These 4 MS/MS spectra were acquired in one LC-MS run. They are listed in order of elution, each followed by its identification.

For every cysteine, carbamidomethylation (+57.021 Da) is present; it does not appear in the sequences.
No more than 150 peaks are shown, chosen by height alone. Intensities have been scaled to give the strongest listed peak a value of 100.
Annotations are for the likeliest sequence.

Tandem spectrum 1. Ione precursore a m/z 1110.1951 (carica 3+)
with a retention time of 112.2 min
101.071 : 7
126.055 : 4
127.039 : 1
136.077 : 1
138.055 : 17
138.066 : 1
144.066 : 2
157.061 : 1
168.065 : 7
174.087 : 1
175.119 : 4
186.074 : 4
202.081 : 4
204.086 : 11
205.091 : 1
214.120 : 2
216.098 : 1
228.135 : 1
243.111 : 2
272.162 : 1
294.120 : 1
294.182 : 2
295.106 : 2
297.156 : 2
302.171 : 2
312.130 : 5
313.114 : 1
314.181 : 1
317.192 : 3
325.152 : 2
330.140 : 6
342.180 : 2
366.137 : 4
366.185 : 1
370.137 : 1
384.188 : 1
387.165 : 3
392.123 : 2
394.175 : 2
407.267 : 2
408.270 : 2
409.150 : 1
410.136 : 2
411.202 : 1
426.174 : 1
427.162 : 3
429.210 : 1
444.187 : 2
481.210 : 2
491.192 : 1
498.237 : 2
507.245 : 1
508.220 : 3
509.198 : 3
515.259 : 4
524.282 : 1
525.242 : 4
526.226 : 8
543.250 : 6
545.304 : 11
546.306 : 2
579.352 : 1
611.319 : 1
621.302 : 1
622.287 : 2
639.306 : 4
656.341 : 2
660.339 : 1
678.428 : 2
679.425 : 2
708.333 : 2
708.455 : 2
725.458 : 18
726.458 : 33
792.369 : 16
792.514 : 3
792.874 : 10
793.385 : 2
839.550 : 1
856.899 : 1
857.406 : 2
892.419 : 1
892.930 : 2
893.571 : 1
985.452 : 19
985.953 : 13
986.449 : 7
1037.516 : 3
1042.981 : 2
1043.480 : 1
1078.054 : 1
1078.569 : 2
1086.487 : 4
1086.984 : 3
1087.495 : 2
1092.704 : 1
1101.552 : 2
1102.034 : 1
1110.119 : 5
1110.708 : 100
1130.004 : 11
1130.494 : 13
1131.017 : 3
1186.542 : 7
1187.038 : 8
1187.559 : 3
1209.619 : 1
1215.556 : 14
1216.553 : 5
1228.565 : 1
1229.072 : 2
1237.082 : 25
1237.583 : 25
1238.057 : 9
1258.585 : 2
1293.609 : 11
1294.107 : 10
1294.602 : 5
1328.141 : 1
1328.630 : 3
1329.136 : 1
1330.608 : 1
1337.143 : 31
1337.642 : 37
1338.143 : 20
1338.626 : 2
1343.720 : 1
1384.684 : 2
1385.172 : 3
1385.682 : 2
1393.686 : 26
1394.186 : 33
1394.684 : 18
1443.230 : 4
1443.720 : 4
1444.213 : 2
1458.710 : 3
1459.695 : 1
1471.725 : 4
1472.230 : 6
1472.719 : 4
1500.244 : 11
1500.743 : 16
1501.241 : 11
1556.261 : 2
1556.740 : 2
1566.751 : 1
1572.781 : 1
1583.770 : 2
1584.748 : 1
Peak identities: Imm-Q = 101.071, a2 = 174.087, y1 = 175.119, b2 = 202.081, int. GGV = 214.120, int. SQ = 216.098, int. NQ = 243.111, int. SIT = 302.171, b3-H2O = 312.130, b3-NH3 = 313.114, y3 = 317.192, b3 = 330.140, int. QGGV = 342.180, b4-NH3 = 370.137, b4 = 387.165, b5-H2O = 426.174, b5-NH3 = 427.162, y4-NH3 = 429.210, b5 = 444.187, y9-H2O^2 = 507.245, a6 = 515.259, b6-H2O = 525.242, b6-NH3 = 526.226, b6 = 543.250, y5 = 545.304, y5 isotope = 546.306, b7-NH3 = 639.306, b7 = 656.341, y6 = 660.339, y14^2 = 792.369, y14^2 isotope = 792.874, y15^2 = 856.899, y15^2 isotope = 857.406, y16^2 = 892.419, y17^2 = 985.452, y17^2 isotope = 985.953, y17^2 2nd isotope = 986.449, y18^2 = 1042.981, y18^2 isotope = 1043.480, y19^2 = 1086.487, y19^2 isotope = 1086.984, y19^2 2nd isotope = 1087.495, y20^2 = 1130.004, y21^2 = 1186.542, y21^2 isotope = 1187.038, y11 = 1215.556, y11 isotope = 1216.553, y22-NH3^2 = 1228.565, y22-NH3^2 isotope = 1229.072, y22^2 = 1237.082, y22^2 isotope = 1237.583, y23^2 = 1293.609, y23^2 isotope = 1294.107, y23^2 2nd isotope = 1294.602, y24-H2O^2 = 1328.141, y24-NH3^2 = 1328.630, y24-NH3^2 isotope = 1329.136, y12 = 1330.608, y24^2 = 1337.143, y24^2 isotope = 1337.642, y24^2 2nd isotope = 1338.143, y25-H2O^2 = 1384.684, y25^2 = 1393.686, y25^2 isotope = 1394.186, y25^2 2nd isotope = 1394.684, y26^2 = 1443.230, y26^2 isotope = 1443.720, y26^2 2nd isotope = 1444.213, y27^2 = 1471.725, y27^2 isotope = 1472.230, y28^2 = 1500.244, y28^2 isotope = 1500.743, y28^2 2nd isotope = 1501.241, y14-NH3 = 1566.751, y14 = 1583.770
Match: NSQGGVISITISSDWAEPRDPSNQEDVEAAR (very strong)

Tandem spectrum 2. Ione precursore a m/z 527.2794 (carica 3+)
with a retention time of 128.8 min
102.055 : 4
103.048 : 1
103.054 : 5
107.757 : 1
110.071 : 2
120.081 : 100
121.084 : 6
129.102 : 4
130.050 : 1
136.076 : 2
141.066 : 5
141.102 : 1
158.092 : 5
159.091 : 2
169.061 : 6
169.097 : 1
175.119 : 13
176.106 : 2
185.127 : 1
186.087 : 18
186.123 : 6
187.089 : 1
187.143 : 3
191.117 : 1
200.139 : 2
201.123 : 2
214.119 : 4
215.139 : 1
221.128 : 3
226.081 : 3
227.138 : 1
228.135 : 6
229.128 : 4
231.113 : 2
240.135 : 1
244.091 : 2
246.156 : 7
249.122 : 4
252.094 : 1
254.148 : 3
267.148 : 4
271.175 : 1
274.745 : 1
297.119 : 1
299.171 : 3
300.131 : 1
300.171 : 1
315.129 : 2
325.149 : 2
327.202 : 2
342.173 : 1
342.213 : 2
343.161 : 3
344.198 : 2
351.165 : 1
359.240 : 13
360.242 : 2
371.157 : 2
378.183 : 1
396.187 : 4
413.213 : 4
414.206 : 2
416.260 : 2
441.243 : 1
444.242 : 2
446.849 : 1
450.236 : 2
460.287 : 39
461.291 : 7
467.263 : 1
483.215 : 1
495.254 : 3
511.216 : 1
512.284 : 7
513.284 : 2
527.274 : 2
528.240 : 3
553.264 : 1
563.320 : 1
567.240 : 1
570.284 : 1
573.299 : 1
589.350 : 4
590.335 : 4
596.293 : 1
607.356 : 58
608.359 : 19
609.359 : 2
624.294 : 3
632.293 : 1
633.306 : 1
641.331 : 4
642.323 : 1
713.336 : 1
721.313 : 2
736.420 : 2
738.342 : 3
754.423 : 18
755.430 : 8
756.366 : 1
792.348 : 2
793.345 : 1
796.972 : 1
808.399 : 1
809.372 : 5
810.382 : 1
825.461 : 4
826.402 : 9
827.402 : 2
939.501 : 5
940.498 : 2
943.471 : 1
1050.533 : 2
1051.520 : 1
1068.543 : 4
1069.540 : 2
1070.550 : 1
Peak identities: Imm-E = 102.055, Imm-F = 120.081, Imm-F isotope = 121.084, a2 = 158.092, b2-NH3 = 169.061, y1 = 175.119, int. LA = 185.127, b2 = 186.087, int. NV-CO = 186.123, b2 isotope = 187.089, int. TL-CO = 187.143, int. NI-CO = 200.139, int. NV = 214.119, int. TL = 215.139, int. FT-CO = 221.128, int. EN-H2O = 226.081, int. NI = 228.135, y2-NH3 = 229.128, int. FT-H2O = 231.113, int. EN = 244.091, y2 = 246.156, int. FT = 249.122, a3 = 271.175, int. ENA-H2O = 297.119, b3 = 299.171, b3 isotope = 300.171, int. ENA = 315.129, int. NVE-H2O = 325.149, int. INV = 327.202, y3-NH3 = 342.213, int. NVE = 343.161, y3 = 359.240, y3 isotope = 360.242, b4-NH3 = 396.187, b4 = 413.213, int. NINV = 441.243, y4 = 460.287, y4 isotope = 461.291, b5-NH3 = 495.254, b5 = 512.284, b5 isotope = 513.284, y5-H2O = 589.350, y5 = 607.356, y5 isotope = 608.359, y5 2nd isotope = 609.359, b6-NH3 = 624.294, b6 = 641.331, y6-H2O = 736.420, b7-NH3 = 738.342, y6 = 754.423, y6 isotope = 755.430, b8-H2O = 808.399, b8-NH3 = 809.372, b8-NH3 isotope = 810.382, y7 = 825.461, b8 = 826.402, b8 isotope = 827.402, y8 = 939.501, y8 isotope = 940.498, y9-H2O = 1050.533, y9-NH3 = 1051.520, y9 = 1068.543, y9 isotope = 1069.540, y9 2nd isotope = 1070.550
Match: ANINVENAFFTLAR (very strong)

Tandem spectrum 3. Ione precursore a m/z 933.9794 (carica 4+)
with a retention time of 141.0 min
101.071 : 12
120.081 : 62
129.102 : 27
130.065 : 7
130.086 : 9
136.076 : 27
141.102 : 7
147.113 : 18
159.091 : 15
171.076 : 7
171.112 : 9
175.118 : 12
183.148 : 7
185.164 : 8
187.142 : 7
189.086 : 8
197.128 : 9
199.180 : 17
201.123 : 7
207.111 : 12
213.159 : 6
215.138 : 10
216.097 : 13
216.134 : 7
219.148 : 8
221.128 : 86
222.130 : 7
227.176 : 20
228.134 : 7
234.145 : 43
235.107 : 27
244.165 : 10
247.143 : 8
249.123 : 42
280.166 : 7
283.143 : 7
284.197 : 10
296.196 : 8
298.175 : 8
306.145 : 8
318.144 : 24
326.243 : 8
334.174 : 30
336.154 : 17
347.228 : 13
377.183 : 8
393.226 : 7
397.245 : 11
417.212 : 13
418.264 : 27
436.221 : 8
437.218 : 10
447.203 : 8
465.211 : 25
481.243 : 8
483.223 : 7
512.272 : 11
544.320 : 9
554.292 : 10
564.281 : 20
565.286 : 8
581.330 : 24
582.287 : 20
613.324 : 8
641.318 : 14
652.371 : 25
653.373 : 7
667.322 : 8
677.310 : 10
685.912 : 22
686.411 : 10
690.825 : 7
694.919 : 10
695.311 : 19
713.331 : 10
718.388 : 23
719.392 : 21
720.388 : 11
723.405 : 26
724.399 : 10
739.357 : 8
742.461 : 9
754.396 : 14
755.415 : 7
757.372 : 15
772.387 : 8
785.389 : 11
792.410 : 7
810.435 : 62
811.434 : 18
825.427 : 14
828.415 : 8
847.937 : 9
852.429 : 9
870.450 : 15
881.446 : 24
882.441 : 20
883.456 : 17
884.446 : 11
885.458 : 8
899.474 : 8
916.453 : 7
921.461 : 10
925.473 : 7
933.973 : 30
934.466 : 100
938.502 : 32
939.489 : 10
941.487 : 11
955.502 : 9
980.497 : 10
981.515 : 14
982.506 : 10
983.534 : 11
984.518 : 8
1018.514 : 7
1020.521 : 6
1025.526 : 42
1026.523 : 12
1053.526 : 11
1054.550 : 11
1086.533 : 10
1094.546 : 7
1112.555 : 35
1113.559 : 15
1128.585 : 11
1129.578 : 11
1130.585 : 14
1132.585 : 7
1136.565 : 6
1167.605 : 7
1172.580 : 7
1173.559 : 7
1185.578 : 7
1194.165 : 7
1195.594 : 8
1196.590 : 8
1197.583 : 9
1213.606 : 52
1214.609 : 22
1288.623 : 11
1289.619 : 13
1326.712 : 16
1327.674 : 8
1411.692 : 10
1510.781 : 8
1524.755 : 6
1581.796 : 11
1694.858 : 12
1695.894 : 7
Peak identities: Imm-Q = 101.071, Imm-F = 120.081, y1-H2O = 129.102, y1-NH3 = 130.086, Imm-Y = 136.076, y1 = 147.113, int. TS-H2O = 171.076, int. LG = 171.112, int. LV-CO = 185.164, int. IT-CO = 187.142, int. TS = 189.086, int. IT-H2O = 197.128, int. LI-CO = 199.180, y4-NH3^2 = 201.123, int. FS-CO = 207.111, int. LV = 213.159, int. IT = 215.138, int. SQ = 216.097, y2-H2O = 216.134, int. FV-CO = 219.148, a2 = 221.128, a2 isotope = 222.130, int. LI = 227.176, y2 = 234.145, int. FS = 235.107, int. FV = 247.143, b2 = 249.123, int. PSL-H2O = 280.166, int. LGL = 284.197, int. PSL = 298.175, int. AAY = 306.145, b3-H2O = 318.144, int. SFV = 334.174, b3 = 336.154, y3 = 347.228, int. AAYA = 377.183, int. PSLV = 397.245, y4 = 418.264, b4-H2O = 465.211, int. FSFV = 481.243, b4 = 483.223, int. PSLVD = 512.272, b5-H2O = 564.281, b5-H2O isotope = 565.286, y5 = 581.330, b5 = 582.287, int. PSLVDE = 641.318, y6 = 652.371, y6 isotope = 653.373, b6 = 713.331, y7 = 723.405, y8 = 810.435, y8 isotope = 811.434, y9-NH3 = 921.461, prec^4 = 933.973, y9 = 938.502, y19^2 = 984.518, y10 = 1025.526, y10 isotope = 1026.523, y11-H2O = 1094.546, y11 = 1112.555, y11 isotope = 1113.559, y12-H2O = 1195.594, y12-NH3 = 1196.590, y12-NH3 isotope = 1197.583, y12 = 1213.606, y12 isotope = 1214.609, y29^2 = 1510.781
Match: TFSFVMPSLVDEIALDKDDLGLITSSQSAAYAISK (very strong)

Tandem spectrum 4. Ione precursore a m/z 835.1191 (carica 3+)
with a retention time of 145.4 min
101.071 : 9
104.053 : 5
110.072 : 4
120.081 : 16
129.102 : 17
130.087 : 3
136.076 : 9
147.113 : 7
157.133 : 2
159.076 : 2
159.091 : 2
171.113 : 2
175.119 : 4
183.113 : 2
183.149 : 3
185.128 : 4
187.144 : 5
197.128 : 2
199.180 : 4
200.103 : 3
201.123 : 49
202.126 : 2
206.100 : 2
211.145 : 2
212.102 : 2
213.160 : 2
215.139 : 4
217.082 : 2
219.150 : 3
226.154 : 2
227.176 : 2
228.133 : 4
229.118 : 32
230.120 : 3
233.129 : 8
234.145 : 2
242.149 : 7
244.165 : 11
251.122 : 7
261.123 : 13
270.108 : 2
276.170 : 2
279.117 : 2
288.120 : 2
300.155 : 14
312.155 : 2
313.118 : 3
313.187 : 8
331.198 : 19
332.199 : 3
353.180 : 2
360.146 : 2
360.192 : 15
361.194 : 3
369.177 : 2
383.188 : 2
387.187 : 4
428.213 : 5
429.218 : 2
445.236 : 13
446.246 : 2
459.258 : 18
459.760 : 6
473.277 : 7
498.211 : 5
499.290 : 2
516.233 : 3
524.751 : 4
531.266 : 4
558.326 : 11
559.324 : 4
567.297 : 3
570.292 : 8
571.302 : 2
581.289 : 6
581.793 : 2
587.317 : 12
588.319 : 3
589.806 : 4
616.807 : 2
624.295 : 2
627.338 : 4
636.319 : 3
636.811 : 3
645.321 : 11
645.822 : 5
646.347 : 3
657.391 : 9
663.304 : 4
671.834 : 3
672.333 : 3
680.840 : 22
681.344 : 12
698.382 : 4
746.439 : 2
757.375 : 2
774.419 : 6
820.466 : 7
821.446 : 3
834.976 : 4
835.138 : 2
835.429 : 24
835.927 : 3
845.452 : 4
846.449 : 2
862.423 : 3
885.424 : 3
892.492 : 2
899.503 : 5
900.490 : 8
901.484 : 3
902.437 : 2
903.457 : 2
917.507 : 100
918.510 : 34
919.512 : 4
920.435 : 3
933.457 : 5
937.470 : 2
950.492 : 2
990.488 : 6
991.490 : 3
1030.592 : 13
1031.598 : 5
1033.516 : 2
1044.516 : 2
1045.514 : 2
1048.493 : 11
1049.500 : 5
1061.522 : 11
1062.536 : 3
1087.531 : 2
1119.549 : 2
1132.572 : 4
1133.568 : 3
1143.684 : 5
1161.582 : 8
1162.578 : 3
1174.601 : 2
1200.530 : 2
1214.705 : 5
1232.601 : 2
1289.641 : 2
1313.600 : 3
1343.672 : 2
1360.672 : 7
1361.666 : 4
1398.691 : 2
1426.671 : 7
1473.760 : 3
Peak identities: Imm-Q = 101.071, Imm-F = 120.081, y1-H2O = 129.102, y1-NH3 = 130.087, Imm-Y = 136.076, y1 = 147.113, int. IA-CO = 157.133, int. AS = 159.076, int. IP-CO = 183.149, int. IA = 185.128, int. LI-CO = 199.180, int. QA = 200.103, a2 = 201.123, a2 isotope = 202.126, int. IP = 211.145, int. NP = 212.102, int. VL = 213.160, int. SE = 217.082, int. LI = 227.176, int. LN = 228.133, b2 = 229.118, b2 isotope = 230.120, int. PY-CO = 233.129, y2 = 234.145, int. QL = 242.149, int. PY = 261.123, int. ASE-H2O = 270.108, int. FK = 276.170, int. ASE = 288.120, b3 = 300.155, y3-H2O = 313.187, y3 = 331.198, y3 isotope = 332.199, int. PYV = 360.192, int. PYV isotope = 361.194, b4-H2O = 369.177, b4 = 387.187, y4-NH3 = 428.213, y4-NH3 isotope = 429.218, y4 = 445.236, y8^2 = 459.258, y8^2 isotope = 459.760, int. IPYV = 473.277, int. KEQL = 499.290, b5 = 516.233, b9^2 = 524.751, y5 = 558.326, y5 isotope = 559.324, b10^2 = 581.289, b10^2 isotope = 581.793, int. PYVLN = 587.317, int. PYVLN isotope = 588.319, b11-H2O^2 = 636.319, b11-NH3^2 = 636.811, b11^2 = 645.321, b11^2 isotope = 645.822, y6 = 657.391, b6 = 663.304, b12-H2O^2 = 671.834, b12-H2O^2 isotope = 672.333, b12^2 = 680.840, b12^2 isotope = 681.344, y8-H2O = 899.503, y8-NH3 = 900.490, y8 = 917.507, y8 isotope = 918.510, y8 2nd isotope = 919.512, b8 = 920.435, y9 = 1030.592, y9 isotope = 1031.598, b9 = 1048.493, b9 isotope = 1049.500, y10 = 1143.684, b10 = 1161.582, b10 isotope = 1162.578, y11 = 1214.705, b11 = 1289.641, b12 = 1360.672, b12 isotope = 1361.666, b13 = 1473.760
Match: DIASEFKEQLQALIPYVLNPSK (very strong)

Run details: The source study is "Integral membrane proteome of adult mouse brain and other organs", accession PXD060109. The analysed material came from Mus musculus. Protease for the digest: trypsin.